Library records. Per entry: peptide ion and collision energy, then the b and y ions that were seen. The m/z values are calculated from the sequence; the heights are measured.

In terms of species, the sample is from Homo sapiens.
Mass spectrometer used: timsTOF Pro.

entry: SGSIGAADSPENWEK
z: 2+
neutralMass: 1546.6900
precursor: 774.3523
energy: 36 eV
mz_array: [345.177, 473.235, 544.273, 576.278, 659.299, 746.332, 802.373, 889.405, 972.427, 1004.432, 1075.469, 1146.506, 1203.528]
intensity_array: [4392, 3069, 3545, 2964, 2169, 3545, 10000, 4285, 4443, 2487, 4761, 2539, 4180]
annotation: ["b4+", "b6+", "b7+", "y4+", "b8+", "b9+", "y6+", "y7+", "b11+", "y8+", "y9+", "y10+", "y11+"]

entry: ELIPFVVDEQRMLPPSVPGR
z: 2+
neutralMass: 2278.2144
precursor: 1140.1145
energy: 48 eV
mz_array: [243.134, 356.218, 453.271, 913.503, 1237.683, 1366.726]
intensity_array: [6001, 10000, 7310, 6968, 7656, 5864]
annotation: ["b2+", "b3+", "b4+", "b8+", "y11+", "y12+"]

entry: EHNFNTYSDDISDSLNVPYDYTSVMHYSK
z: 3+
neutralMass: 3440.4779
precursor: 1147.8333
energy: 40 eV
mz_array: [267.109, 397.208, 528.220, 534.267, 665.308, 745.835, 813.321, 952.448, 976.419, 1167.533, 1223.460, 1400.618, 1490.662, 1588.195]
intensity_array: [4221, 5332, 4888, 5835, 4221, 6387, 611, 4167, 10000, 6167, 1166, 7944, 4944, 500]
annotation: ["b2+", "y3+", "b4+", "y4+", "y5+", "y12++", "b14++", "y16++", "b17++", "y20++", "b10+", "y24++", "y12+", "y27++"]

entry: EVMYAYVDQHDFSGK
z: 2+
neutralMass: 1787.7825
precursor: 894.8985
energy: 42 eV
mz_array: [229.118, 360.159, 523.222, 553.262, 594.259, 690.321, 818.379, 856.391, 933.406, 1032.474, 1195.538, 1266.575, 1351.562, 1429.638, 1560.679]
intensity_array: [2576, 9468, 10000, 4016, 4243, 7271, 4395, 985, 9619, 6743, 4773, 3181, 1818, 3635, 1818]
annotation: ["b2+", "b3+", "b4+", "y5+", "b5+", "y6+", "y7+", "b7+", "y8+", "y9+", "y10+", "y11+", "b11+", "y12+", "y13+"]

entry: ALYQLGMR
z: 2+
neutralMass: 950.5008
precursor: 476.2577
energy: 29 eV
mz_array: [306.159, 348.192, 363.181, 476.250, 476.265, 589.334, 604.324, 767.387, 880.471]
intensity_array: [893, 906, 912, 3809, 2494, 800, 7861, 10000, 641]
annotation: ["y2+", "b3+", "y3+", "b4+", "y4+", "b5+", "y5+", "y6+", "y7+"]

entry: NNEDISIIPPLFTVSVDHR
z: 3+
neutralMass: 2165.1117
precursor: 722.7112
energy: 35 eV
mz_array: [229.093, 312.178, 358.136, 407.214, 473.163, 526.273, 537.291, 585.817, 586.247, 613.305, 634.343, 673.279, 690.885, 712.374, 786.363, 790.943, 813.421, 847.485, 899.447, 904.999, 960.490, 996.500, 996.507, 1073.574, 1170.627, 1206.636, 1267.679, 1380.763]
intensity_array: [1443, 1353, 1431, 1031, 980, 1237, 1443, 1212, 837, 1392, 10000, 1185, 953, 1147, 1598, 992, 1224, 1108, 1521, 1547, 1688, 812, 1005, 284, 760, 528, 1521, 748]
annotation: ["b2+", "y2+", "b3+", "y7++", "b4+", "y4+", "y9++", "y10++", "b5+", "y5+", "y11++", "b6+", "y12++", "y6+", "b7+", "y14++", "y7+", "y15++", "b8+", "y16++", "y8+", "b9+", "b18++", "y9+", "y10+", "b11+", "y11+", "y12+"]